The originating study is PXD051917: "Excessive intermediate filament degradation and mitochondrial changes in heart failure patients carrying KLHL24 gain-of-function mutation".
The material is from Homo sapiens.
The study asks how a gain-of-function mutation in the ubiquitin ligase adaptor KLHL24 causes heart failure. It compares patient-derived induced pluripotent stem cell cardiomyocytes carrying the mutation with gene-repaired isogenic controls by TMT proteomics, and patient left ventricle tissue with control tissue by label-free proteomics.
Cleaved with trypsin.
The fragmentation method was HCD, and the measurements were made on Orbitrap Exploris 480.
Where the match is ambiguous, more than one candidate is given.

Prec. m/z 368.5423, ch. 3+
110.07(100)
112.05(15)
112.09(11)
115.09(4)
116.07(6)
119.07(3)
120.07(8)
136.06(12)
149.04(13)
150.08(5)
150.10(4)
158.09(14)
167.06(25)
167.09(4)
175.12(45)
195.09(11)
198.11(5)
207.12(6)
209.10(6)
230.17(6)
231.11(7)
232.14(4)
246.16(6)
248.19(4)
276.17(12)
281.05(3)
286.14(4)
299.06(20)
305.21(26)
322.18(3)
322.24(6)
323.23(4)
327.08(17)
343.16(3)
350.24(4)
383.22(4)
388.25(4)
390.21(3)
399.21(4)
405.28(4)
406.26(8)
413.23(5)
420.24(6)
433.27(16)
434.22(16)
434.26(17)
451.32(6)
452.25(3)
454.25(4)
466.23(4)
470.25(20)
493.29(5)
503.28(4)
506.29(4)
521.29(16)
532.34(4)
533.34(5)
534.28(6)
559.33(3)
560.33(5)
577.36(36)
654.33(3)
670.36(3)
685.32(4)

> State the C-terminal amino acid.
Residue: arginine (R).

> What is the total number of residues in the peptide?
7 residues in total.

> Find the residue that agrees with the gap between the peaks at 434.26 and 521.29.
They sit 87.03 apart, and that matches serine (S) (residue mass 87.03).

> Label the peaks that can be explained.
y1 (175.12), y2 (276.17), y3 (413.23), y3^2 (207.12), y4 (470.25), y6 (670.36), b1 (434.26), b2 (521.29), y1-NH3 (158.09), y3-H2O^2 (198.11), b2-H2O (503.28), a1 (406.26), a2 (493.29), int(GH-CO) (167.09), int(GH) (195.09), immonium H (110.07), immonium R-NH3 (112.09), whole tag (305.21)

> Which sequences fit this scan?
[+304.2071]-ESLGHTR
How sure: very strong

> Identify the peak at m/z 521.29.
At m/z 521.29 the ion is b2, which denotes the first 2 residues (ES), charge 1+.